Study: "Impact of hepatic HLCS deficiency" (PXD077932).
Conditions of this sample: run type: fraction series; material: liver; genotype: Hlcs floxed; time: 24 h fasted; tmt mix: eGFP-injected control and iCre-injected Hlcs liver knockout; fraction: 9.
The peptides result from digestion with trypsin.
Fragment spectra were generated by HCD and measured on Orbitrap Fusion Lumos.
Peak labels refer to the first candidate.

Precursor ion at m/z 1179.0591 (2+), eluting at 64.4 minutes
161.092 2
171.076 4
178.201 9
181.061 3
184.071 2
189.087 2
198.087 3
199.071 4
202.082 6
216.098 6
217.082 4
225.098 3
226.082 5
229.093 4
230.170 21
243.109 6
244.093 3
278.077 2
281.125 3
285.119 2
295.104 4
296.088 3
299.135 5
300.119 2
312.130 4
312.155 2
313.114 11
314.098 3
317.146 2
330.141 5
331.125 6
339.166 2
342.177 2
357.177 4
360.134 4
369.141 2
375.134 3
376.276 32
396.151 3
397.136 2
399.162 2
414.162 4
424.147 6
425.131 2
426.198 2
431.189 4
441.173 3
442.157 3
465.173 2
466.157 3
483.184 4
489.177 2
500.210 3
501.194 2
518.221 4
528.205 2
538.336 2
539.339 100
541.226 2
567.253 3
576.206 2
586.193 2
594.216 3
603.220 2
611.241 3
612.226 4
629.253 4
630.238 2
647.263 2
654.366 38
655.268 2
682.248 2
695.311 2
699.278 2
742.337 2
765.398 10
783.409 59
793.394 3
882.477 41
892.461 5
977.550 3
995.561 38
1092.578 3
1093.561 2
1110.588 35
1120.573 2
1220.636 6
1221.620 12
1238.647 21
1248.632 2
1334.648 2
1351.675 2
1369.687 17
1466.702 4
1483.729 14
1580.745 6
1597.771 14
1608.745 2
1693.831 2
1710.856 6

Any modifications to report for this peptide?
Yes, the peptide carries a TMT 6/10/11-plex tag on K18.

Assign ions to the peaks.
376.276 (y1); 539.339 (y2); 654.366 (y3); 783.409 (y4); 882.477 (y5); 995.561 (y6); 1110.588 (y7); 1238.647 (y8); 1369.687 (y9); 1483.729 (y10); 1597.771 (y11); 1710.856 (y12); 189.087 (b2); 317.146 (b3); 431.189 (b4); 518.221 (b5); 647.263 (b6); 765.398 (y4-18); 977.550 (y6-18); 1092.578 (y7-18); 1093.561 (y7-17); 1220.636 (y8-18); 1221.620 (y8-17); 1351.675 (y9-18); 1466.702 (y10-17); 1580.745 (y11-17); 1693.831 (y12-17); 171.076 (b2-18); 299.135 (b3-18); 300.119 (b3-17); 414.162 (b4-17); 500.210 (b5-18); 501.194 (b5-17); 629.253 (b6-18); 630.238 (b6-17); 742.337 (b7-18); 161.092 (a2); 184.071 (internal-NS-18); 198.087 (internal-SQ-18); 199.071 (internal-SE-18); 202.082 (internal-NS); 216.098 (internal-SQ); 217.082 (internal-SE); 229.093 (internal-NN); 243.109 (internal-QN); 244.093 (internal-QD); 312.130 (internal-SQN-18); 313.114 (internal-NSE-18); 330.141 (internal-SQN); 331.125 (internal-NSE); 339.166 (internal-ELN-18); 342.177 (internal-LNN); 357.177 (internal-ELN); 360.134 (internal-NNM); 375.134 (internal-MQD); 489.177 (internal-NMQD); 230.170 (intact tag)

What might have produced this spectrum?
TSQNSELNNMQDLVEDYK(tmt), 99%

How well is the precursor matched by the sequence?
Error in ppm: -0.8 (calculated m/z 1179.0601).